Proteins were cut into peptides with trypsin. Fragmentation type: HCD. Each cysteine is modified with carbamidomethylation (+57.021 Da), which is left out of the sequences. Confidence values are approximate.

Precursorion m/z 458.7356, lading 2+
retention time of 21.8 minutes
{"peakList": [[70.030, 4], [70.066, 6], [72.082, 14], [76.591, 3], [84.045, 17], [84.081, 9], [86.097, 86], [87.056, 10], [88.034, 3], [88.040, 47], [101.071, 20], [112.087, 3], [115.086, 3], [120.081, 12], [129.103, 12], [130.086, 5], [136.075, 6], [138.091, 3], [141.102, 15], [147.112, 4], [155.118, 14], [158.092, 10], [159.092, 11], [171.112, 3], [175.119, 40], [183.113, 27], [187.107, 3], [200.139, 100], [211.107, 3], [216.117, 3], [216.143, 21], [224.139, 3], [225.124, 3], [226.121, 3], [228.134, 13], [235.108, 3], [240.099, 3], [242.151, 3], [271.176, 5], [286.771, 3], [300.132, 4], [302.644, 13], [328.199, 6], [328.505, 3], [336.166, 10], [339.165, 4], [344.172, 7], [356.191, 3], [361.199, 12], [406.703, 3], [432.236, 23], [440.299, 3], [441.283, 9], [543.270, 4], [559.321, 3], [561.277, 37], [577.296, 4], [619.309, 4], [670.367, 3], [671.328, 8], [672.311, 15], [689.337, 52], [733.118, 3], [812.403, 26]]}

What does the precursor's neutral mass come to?
915.457 Da; that is (m/z − 1.00728) times 2.

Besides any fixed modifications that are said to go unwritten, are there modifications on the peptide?
No.

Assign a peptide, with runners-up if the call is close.
NLQEAWR, probability 99%

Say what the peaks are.
imm. E-H2O at 84.05 | imm. L/I at 86.10 | a1 at 87.06 | imm. Q at 101.07 | imm. R-NH3 at 112.09 | y1-NH3 at 158.09 | imm. W at 159.09 | y1 at 175.12 | a2 at 200.14 | b2-NH3 at 211.11 | b2 at 228.13 | internal LQ at 242.15 | a3 at 328.20 | y5-H2O 2+ at 336.17 | b3-NH3 at 339.17 | y2-NH3 at 344.17 | b3 at 356.19 | y2 at 361.20 | y3 at 432.24 | y4-H2O at 543.27 | y4 at 561.28 | y5-H2O at 671.33 | y5-NH3 at 672.31 | y5 at 689.34

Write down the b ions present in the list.
b2 and b3.

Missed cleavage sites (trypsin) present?
Zero.

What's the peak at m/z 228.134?
m/z 228.134 is due to b2, that is, the first 2 residues (NL), charge 1+.

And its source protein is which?
Sarcoplasmic calcium binding protein (EmuJ_000184100, A0A087W0L2), residues 329 to 335.